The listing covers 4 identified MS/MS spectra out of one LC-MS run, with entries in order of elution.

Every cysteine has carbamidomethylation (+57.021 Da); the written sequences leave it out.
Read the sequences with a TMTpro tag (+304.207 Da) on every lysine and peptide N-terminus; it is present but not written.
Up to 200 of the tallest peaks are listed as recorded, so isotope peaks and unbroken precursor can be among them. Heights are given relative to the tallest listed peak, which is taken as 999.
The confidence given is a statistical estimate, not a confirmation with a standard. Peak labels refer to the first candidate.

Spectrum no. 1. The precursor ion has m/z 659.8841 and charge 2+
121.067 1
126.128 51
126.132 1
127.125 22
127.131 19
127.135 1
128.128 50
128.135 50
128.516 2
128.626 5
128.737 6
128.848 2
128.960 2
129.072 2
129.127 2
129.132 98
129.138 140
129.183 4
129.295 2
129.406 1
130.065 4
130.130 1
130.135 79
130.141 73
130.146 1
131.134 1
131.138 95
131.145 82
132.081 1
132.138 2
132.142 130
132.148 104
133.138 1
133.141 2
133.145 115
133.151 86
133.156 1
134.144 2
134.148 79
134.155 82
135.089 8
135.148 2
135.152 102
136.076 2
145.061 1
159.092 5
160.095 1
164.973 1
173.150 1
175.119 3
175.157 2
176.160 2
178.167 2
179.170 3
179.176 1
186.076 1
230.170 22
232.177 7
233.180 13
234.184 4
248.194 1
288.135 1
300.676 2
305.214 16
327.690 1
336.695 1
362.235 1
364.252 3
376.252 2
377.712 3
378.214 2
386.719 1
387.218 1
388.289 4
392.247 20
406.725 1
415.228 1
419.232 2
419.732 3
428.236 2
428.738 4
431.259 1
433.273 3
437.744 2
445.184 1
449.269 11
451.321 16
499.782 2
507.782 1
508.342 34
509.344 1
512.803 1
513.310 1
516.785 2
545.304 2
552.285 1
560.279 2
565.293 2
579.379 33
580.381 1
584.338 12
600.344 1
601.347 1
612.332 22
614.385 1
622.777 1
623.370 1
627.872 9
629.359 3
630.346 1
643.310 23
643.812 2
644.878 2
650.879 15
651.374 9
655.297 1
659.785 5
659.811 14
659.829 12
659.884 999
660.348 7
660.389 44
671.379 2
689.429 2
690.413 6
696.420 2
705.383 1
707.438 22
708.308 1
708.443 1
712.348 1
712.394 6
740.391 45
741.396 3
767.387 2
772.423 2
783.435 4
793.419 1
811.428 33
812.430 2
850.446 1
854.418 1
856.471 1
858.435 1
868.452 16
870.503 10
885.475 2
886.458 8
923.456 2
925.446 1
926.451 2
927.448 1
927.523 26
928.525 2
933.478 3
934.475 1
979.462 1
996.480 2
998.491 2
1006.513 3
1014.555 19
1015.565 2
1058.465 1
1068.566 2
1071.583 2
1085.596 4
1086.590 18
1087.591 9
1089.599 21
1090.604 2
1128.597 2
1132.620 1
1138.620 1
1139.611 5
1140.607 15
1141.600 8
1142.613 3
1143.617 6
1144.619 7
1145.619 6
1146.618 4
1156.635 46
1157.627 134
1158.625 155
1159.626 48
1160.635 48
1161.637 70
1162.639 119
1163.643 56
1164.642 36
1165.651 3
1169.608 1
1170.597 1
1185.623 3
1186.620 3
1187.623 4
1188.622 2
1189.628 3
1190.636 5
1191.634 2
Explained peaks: 126.128 is reporter; 126.132 is reporter; 127.125 is reporter; 127.131 is reporter; 127.135 is reporter; 128.128 is reporter; 128.135 is reporter; 129.127 is reporter; 129.132 is reporter; 129.138 is reporter; 130.130 is reporter; 130.135 is reporter; 130.141 is reporter; 130.146 is reporter; 131.134 is reporter; 131.138 is reporter; 131.145 is reporter; 132.138 is reporter; 132.142 is reporter; 132.148 is reporter; 133.138 is reporter; 133.141 is reporter; 133.145 is reporter; 133.151 is reporter; 133.156 is reporter; 134.144 is reporter; 134.148 is reporter; 134.155 is reporter; 135.148 is reporter; 135.152 is reporter; 136.076 is Y immonium; 305.214 is tag ion; 364.252 is a1; 392.247 is b1; 431.259 is b2-H2O; 449.269 is b2; 451.321 is y1; 508.342 is y2; 509.344 is y2 13C; 579.379 is y3; 580.381 is y3 13C; 584.338 is a3; 612.332 is b3; 650.879 is parent-H2O^2; 659.884 is parent^2; 660.389 is parent^2 13C; 689.429 is y4-H2O; 690.413 is y4-NH3; 707.438 is y4; 708.443 is y4 13C; 712.394 is a4; 740.391 is b4; 741.396 is b4 13C; 783.435 is a5; 793.419 is b5-H2O; 811.428 is b5; 812.430 is b5 13C; 850.446 is b6-H2O; 868.452 is b6; 870.503 is y5; 927.523 is y6; 928.525 is y6 13C
Potential peptides:
#1 SGYQAGK, 0.99
Protein's organism: Mus musculus

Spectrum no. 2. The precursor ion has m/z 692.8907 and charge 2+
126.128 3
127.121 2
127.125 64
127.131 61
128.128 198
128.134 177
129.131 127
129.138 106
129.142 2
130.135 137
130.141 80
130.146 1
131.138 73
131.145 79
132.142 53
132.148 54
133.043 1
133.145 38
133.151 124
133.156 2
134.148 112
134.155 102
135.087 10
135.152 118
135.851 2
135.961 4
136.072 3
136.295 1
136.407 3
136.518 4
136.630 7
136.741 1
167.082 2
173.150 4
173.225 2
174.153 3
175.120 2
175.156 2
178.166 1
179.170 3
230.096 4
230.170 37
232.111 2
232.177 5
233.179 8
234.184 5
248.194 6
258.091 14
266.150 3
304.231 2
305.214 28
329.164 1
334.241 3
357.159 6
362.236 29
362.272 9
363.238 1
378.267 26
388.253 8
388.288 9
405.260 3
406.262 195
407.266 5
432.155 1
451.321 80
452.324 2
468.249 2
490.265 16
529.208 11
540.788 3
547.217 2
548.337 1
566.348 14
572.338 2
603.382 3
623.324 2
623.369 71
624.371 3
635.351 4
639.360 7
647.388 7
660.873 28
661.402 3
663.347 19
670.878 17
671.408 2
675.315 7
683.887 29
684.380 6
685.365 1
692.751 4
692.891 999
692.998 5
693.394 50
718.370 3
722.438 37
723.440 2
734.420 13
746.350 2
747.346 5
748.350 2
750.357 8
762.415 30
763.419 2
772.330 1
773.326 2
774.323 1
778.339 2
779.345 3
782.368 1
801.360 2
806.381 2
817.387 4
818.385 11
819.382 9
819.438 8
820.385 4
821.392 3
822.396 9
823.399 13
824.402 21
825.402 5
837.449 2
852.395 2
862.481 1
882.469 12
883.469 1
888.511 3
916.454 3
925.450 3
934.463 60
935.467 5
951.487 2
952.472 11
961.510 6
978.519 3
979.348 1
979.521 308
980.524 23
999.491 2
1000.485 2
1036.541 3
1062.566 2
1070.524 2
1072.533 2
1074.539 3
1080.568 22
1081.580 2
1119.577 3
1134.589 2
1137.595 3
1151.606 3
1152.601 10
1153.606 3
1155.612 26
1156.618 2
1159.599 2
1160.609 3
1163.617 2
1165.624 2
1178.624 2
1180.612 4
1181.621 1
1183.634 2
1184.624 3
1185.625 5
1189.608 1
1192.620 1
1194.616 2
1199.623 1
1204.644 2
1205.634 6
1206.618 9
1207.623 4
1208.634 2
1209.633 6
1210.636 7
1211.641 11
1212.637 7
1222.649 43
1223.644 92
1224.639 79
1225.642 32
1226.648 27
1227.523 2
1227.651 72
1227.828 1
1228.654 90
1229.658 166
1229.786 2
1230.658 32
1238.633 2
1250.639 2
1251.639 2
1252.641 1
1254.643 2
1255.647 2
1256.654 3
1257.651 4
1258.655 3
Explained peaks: 126.128 is reporter; 127.121 is reporter; 127.125 is reporter; 127.131 is reporter; 128.128 is reporter; 128.134 is reporter; 129.131 is reporter; 129.138 is reporter; 129.142 is reporter; 130.135 is reporter; 130.141 is reporter; 130.146 is reporter; 131.138 is reporter; 131.145 is reporter; 132.142 is reporter; 132.148 is reporter; 133.043 is C(cam) immonium; 133.145 is reporter; 133.151 is reporter; 133.156 is reporter; 134.148 is reporter; 134.155 is reporter; 135.152 is reporter; 230.096 is internal PC-CO; 258.091 is internal PC; 305.214 is tag ion; 357.159 is internal PCV; 378.267 is a1; 406.262 is b1; 407.266 is b1 13C; 432.155 is internal CVGD; 451.321 is y1; 452.324 is y1 13C; 490.265 is y6^2; 529.208 is internal PCVGD; 548.337 is y2-H2O; 566.348 is y2; 623.369 is y3; 624.371 is y3 13C; 635.351 is a3; 663.347 is b3; 683.887 is parent-H2O^2; 684.380 is parent-NH3^2; 692.891 is parent^2; 693.394 is parent^2 13C; 722.438 is y4; 723.440 is y4 13C; 734.420 is a4; 762.415 is b4; 763.419 is b4 13C; 819.438 is b5; 882.469 is y5; 883.469 is y5 13C; 916.454 is b6-H2O; 934.463 is b6; 935.467 is b6 13C; 961.510 is y6-H2O; 979.521 is y6; 980.524 is y6 13C
Potential peptides:
#1 TPCVGDK, 0.99
Protein's organism: Mus musculus

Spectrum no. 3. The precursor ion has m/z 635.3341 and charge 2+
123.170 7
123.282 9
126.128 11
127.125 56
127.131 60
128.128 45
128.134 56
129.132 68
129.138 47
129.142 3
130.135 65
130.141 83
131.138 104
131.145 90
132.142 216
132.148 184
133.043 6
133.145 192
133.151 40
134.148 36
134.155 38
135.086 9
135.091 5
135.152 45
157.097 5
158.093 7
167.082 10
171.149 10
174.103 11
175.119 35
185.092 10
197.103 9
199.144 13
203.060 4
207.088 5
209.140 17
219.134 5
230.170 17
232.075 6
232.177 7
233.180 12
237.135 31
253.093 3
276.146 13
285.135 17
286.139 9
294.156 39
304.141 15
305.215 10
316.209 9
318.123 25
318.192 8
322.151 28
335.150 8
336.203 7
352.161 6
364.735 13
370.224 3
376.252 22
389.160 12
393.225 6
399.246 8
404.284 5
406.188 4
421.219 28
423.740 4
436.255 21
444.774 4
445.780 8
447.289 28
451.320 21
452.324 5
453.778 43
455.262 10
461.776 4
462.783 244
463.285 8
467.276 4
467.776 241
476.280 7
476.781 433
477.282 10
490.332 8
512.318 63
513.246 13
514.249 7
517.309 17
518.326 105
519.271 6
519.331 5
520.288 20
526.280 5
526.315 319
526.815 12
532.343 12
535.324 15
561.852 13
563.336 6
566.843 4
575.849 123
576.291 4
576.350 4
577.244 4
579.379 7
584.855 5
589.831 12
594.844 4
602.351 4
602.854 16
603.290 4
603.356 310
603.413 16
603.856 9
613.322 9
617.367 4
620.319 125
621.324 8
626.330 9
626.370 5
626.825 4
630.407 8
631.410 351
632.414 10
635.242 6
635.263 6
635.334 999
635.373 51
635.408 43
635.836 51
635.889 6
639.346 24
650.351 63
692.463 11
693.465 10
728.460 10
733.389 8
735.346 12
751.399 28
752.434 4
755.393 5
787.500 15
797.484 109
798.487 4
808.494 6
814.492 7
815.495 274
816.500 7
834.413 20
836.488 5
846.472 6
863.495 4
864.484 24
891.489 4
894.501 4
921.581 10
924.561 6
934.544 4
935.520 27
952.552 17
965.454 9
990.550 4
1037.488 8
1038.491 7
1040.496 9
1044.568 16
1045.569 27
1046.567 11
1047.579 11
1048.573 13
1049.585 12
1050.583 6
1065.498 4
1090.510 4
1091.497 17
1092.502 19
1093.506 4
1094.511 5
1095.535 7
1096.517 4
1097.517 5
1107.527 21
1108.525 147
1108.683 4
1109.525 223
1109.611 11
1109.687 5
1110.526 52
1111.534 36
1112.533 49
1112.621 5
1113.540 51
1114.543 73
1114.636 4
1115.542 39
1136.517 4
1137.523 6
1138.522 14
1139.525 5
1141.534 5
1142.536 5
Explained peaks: 126.128 is reporter; 127.125 is reporter; 127.131 is reporter; 128.128 is reporter; 128.134 is reporter; 129.132 is reporter; 129.138 is reporter; 129.142 is reporter; 130.135 is reporter; 130.141 is reporter; 131.138 is reporter; 131.145 is reporter; 132.142 is reporter; 132.148 is reporter; 133.043 is C(cam) immonium; 133.145 is reporter; 133.151 is reporter; 134.148 is reporter; 134.155 is reporter; 135.152 is reporter; 158.093 is y1-NH3; 175.119 is y1; 305.215 is tag ion; 318.123 is y2-NH3; 335.150 is y2; 389.160 is y3-NH3; 406.188 is y3; 436.255 is b1; 517.309 is b2-H2O; 519.271 is y4; 535.324 is b2; 603.290 is y5-NH3; 620.319 is y5; 621.324 is y5 13C; 626.330 is parent-H2O^2; 635.334 is parent^2; 635.836 is parent^2 13C; 650.351 is b3; 733.389 is b4-H2O; 735.346 is y6; 751.399 is b4; 834.413 is y7; 836.488 is a5; 846.472 is b5-H2O; 864.484 is b5; 935.520 is b6
Potential peptides:
#1 MVDTLACR, 0.90
Protein's organism: Mus musculus

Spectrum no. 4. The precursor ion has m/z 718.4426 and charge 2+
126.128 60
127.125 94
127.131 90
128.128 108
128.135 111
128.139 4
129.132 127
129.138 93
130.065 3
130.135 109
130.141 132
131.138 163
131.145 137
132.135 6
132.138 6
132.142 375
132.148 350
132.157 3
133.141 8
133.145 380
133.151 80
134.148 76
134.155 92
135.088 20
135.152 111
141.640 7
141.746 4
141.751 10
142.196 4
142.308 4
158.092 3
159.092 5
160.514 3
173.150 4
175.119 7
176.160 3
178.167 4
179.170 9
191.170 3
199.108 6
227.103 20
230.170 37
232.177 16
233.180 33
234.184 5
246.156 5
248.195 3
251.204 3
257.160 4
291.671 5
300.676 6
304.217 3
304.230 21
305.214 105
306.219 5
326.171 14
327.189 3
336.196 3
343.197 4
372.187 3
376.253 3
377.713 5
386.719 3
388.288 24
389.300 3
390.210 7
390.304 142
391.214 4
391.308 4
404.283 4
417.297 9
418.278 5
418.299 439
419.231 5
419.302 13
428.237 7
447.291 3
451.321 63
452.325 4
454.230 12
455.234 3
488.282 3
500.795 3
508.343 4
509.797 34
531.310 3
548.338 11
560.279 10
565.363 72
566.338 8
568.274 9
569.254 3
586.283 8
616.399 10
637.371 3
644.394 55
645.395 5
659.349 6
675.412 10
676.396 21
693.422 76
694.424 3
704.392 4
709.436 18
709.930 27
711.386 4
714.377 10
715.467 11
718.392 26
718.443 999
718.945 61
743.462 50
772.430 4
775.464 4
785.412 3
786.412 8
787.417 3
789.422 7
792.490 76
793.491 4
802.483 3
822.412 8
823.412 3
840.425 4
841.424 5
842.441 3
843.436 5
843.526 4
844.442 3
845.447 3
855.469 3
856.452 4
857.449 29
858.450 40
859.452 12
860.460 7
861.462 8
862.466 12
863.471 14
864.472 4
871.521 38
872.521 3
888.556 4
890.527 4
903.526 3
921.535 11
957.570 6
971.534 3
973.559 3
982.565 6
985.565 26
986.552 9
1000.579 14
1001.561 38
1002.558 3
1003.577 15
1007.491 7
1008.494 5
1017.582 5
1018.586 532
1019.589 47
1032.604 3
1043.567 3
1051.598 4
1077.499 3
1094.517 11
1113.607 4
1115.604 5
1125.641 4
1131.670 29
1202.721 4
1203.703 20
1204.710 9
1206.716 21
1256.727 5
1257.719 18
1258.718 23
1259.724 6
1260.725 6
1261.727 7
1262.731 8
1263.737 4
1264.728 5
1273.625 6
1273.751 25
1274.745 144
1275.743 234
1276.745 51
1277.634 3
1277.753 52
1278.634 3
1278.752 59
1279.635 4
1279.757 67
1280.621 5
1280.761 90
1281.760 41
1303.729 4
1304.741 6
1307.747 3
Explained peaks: 126.128 is reporter; 127.125 is reporter; 127.131 is reporter; 128.128 is reporter; 128.135 is reporter; 128.139 is reporter; 129.132 is reporter; 129.138 is reporter; 130.135 is reporter; 130.141 is reporter; 131.138 is reporter; 131.145 is reporter; 132.135 is reporter; 132.138 is reporter; 132.142 is reporter; 132.148 is reporter; 133.141 is reporter; 133.145 is reporter; 133.151 is reporter; 134.148 is reporter; 134.155 is reporter; 135.152 is reporter; 199.108 is internal PE-CO; 227.103 is internal PE; 305.214 is tag ion; 306.219 is tag ion 13C; 326.171 is internal PEV; 390.304 is a1; 391.308 is a1 13C; 418.299 is b1; 419.302 is b1 13C; 451.321 is y1; 452.325 is y1 13C; 454.230 is internal PEVQ; 455.234 is internal PEVQ 13C; 500.795 is y6-H2O^2; 509.797 is y6^2; 548.338 is y2-NH3; 565.363 is y2; 568.274 is internal PEVQN; 616.399 is a3; 644.394 is b3; 645.395 is b3 13C; 675.412 is y3-H2O; 676.396 is y3-NH3; 693.422 is y3; 694.424 is y3 13C; 709.436 is parent-H2O^2; 709.930 is parent-NH3^2; 715.467 is a4; 718.443 is parent^2; 718.945 is parent^2 13C; 743.462 is b4; 775.464 is y4-NH3; 792.490 is y4; 793.491 is y4 13C; 843.526 is a5; 871.521 is b5; 872.521 is b5 13C; 903.526 is y5-H2O; 921.535 is y5; 957.570 is a6; 985.565 is b6; 1000.579 is y6-H2O; 1001.561 is y6-NH3; 1002.558 is y6-NH3 13C; 1018.586 is y6; 1019.589 is y6 13C
Potential peptides:
#1 LPEVQNK, 0.99
Protein's organism: Mus musculus

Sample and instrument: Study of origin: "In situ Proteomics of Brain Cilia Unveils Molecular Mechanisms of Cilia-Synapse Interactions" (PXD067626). Sample source (organism): Mus musculus. Experimental condition: extract: streptavidin-enriched biotinylated proteins; fraction: fraction 6. The digestion used trypsin. Dissociation method: HCD.